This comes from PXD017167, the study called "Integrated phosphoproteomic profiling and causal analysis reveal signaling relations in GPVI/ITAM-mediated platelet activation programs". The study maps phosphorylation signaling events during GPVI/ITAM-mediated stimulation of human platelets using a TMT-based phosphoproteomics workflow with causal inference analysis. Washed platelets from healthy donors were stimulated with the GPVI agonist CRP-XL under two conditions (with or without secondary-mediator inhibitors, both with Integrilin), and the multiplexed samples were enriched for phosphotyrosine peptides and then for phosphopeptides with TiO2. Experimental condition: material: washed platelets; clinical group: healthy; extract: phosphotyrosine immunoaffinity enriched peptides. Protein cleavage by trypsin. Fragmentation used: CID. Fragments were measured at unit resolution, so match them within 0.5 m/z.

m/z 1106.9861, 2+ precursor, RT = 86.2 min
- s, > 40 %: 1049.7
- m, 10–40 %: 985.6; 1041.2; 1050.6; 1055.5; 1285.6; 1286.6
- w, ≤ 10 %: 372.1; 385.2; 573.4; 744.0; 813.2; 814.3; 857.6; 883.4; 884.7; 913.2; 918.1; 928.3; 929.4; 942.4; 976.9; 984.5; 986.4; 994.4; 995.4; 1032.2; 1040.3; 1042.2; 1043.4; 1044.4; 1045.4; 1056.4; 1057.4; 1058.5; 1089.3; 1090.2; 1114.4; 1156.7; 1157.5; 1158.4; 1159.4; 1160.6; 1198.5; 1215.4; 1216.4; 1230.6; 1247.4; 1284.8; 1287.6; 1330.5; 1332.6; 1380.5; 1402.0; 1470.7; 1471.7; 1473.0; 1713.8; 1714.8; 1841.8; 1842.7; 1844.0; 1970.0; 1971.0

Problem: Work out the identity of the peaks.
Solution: y7+ 928.3, y9+ +TE 1158.4, y11+ +TA 1330.5, b5+ 883.4, b6+ +T 984.5, b7+ +A 1055.5, b8+ +T 1156.7, b9+ +E 1285.6, b11+ +GQ 1470.7, b12+ +Y[+79.9663] 1713.8, b13+ +Q 1841.8, b14+ +Q 1970.0, y8-NH3+ 1040.3, y7+ M+1 929.4, b7+ M+1 1056.4, b8+ M+1 1157.5, y9+ M+1 1159.4, b9+ M+1 1286.6, b11+ M+1 1471.7, b12+ M+1 1714.8, b13+ M+1 1842.7, b14+ M+1 1971.0

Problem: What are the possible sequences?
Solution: {"[+229.1629]-LDDFYTATEGQY[+79.9663]QQQP": "99%"}

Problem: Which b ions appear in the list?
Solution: b5, b6, b7, b8, b9, b11, b12, b13 and b14.

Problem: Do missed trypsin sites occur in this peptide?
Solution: Count: 0.